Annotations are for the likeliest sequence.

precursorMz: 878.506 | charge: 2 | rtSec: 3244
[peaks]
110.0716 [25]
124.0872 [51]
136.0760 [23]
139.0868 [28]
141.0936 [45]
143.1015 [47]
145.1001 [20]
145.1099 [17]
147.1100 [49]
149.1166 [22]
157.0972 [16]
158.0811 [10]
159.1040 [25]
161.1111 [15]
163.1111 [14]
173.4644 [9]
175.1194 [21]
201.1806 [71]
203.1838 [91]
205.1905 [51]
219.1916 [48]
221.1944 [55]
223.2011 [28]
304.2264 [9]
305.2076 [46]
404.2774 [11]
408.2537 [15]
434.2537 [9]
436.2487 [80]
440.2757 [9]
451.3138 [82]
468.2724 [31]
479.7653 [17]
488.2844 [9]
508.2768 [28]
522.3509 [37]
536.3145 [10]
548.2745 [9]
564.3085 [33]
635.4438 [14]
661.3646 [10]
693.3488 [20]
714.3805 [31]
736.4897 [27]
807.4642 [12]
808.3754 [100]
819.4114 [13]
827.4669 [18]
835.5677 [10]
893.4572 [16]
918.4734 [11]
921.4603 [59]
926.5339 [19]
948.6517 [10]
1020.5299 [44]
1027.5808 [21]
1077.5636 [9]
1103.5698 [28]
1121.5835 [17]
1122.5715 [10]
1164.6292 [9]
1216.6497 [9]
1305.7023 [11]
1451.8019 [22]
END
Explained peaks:
ion	m/z
y1 +K[iTRAQ8plex]	451.3138
y2 +A	522.3509
y3 +L	635.4438
y4 +T	736.4897
y5 +V	835.5677
y6 +L	948.6517
b1 +[iTRAQ8plex]-M	436.2487
b2 +Q	564.3085
b3 +E	693.3488
b4 +D	808.3754
b5 +L	921.4603
b6 +V	1020.5299
b7 +T	1121.5835
b9 +LA	1305.7023
b7-H2O	1103.5698
b8-H2O	1216.6497
a1	408.2537
a2	536.3145
Hits:
1) [iTRAQ8plex]-MQEDLVTLAK[iTRAQ8plex], probability 99%
Calculated monoisotopic mass: 1755.0062 Da | Share of listed intensity explained: 34% | Backbone bonds with an ion: 9 of 9 | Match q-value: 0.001 | Observed mass: 1754.997 Da | Order taken from the database: none

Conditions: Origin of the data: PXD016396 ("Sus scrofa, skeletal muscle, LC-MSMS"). Taxonomy: Sus scrofa domesticus. Protease: trypsin. Acquired on Orbitrap Fusion with HCD.